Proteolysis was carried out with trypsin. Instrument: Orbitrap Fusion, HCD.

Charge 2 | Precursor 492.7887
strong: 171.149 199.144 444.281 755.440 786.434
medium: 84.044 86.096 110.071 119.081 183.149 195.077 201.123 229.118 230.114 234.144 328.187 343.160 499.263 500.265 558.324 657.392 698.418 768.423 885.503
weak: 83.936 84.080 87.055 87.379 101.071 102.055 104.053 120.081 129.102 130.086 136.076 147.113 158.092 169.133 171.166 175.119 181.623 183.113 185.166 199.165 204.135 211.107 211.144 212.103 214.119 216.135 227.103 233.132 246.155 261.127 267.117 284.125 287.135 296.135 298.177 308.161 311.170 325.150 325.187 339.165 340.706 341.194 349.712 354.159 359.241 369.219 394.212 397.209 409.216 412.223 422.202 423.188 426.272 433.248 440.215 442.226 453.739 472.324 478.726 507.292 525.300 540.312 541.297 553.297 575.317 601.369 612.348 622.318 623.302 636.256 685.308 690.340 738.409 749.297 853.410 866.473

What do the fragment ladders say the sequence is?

Precursor record: m/z 492.7887 | charge 2+ | neutral mass 983.563 Da.

With water plus a proton (19.018) as the starting point, the y ladder from the C-terminus reads:
y1 147.113: +128.095 = K
y2 234.144: +87.031 = S
y4 444.281: +210.137 = maybe L/I + P; order not shown
y5 558.324: +114.043 = N
y6 657.392: +99.068 = V
y7 786.434: +129.042 = E
y8 885.503: +99.069 = V
From the final y ion to the full peptide (MH+): 99.07 = V

b series, read from the N-terminus, starting from a proton (1.007):
b2 199.144: +198.137 = tentatively V + V
b3 328.187: +129.043 = E
b5 541.297: +213.110 = maybe G + R, or N + V; order not shown

From these steps alone: VVEVN[gap 210.137]SK.

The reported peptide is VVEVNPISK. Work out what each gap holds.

Gap 210.137 -> PI (210.137)
Calculated mass 983.565 Da; observed 983.563 Da.

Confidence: confident
Peak assignments: 147.11 = y1+ +K; 234.14 = y2+ +S; 444.28 = y4+ +PI; 558.32 = y5+ +N; 657.39 = y6+ +V; 786.43 = y7+ +E; 885.50 = y8+ +V; 199.14 = b2+ +VV; 328.19 = b3+ +E; 541.30 = b5+ +VN; 129.10 = y1-H2O+; 130.09 = y1-NH3+; 216.14 = y2-H2O+; 426.27 = y4-H2O+; 540.31 = y5-H2O+; 768.42 = y7-H2O+; 171.15 = a2+; 183.11 = internal-IS-H2O; 183.15 = internal-PI-CO; 201.12 = internal-IS; 211.11 = internal-VE-H2O; 211.14 = internal-PI; 212.10 = internal-NP; 214.12 = internal-VN; 229.12 = internal-VE; 298.18 = internal-PIS; 311.17 = internal-VNP; 325.15 = internal-EVN-H2O; 325.19 = internal-NPI; 343.16 = internal-EVN; 440.22 = internal-EVNP; 442.23 = internal-VEVN; 84.04 = imm E-H2O; 84.08 = imm K-NH3; 86.10 = imm L/I; 87.06 = imm N; 102.06 = imm E
Probable co-eluting peptide: TQGPEILAR [z=2] - 175.12 = y1+; 230.11 = b2+; 246.16 = y2+; 287.14 = b3+; 359.24 = y3+; 472.32 = y4+; 601.37 = y5+; 698.42 = y6+; 755.44 = y7+